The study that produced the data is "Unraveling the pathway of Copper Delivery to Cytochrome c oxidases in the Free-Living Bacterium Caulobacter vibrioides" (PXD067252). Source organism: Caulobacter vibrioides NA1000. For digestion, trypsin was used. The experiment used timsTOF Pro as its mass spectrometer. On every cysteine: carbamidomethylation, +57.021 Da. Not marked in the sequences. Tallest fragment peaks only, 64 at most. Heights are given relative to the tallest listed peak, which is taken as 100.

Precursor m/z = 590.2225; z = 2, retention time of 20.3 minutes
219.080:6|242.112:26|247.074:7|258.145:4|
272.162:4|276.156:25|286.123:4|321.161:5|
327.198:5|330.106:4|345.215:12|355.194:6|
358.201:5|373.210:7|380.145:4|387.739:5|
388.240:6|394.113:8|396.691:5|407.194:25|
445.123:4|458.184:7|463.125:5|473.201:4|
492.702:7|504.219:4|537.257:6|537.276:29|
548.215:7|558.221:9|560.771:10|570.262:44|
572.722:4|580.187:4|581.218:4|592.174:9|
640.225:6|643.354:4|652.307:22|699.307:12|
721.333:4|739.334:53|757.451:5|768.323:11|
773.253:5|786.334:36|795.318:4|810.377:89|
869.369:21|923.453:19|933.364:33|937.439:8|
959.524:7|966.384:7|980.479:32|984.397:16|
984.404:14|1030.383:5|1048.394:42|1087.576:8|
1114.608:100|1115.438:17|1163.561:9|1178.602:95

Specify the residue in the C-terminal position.
Lysine (K)

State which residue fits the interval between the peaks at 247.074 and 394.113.
gap=147.039; residue=methionine (M) with oxidation; residue mass=147.035

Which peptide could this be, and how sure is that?
MDM[Oxidation]SEYMEK
Match probability: 99%

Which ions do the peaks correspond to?
a2 219.080; b2 247.074; y2-H2O 258.145; y2 276.156; SEY internal 380.145; b3 394.113; y3 407.194; y7-H2O 2+ 458.184; b4-H2O 463.125; p-CH4SO 2+ 558.221; y4 570.262; p-H2O 2+ 581.218; b5-H2O 592.174; y5 699.307; y6-H2O 768.323; b6 773.253; y6 786.334; y7-CH4SO 869.369; y7 933.364; y8-CH4SO 984.397; y8-H2O 1030.383; y8 1048.394

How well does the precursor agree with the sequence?
The computed m/z is 590.2220; the error is therefore +0.9 ppm.

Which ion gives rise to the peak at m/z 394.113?
Ion: b3. m/z: 394.113. Corresponds to the first 3 residues (MDM), charge 1+.

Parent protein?
Chaperone protein ClpB (clpB, Q9A9T4), residues 630 to 638.

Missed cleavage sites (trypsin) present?
No missed cleavages.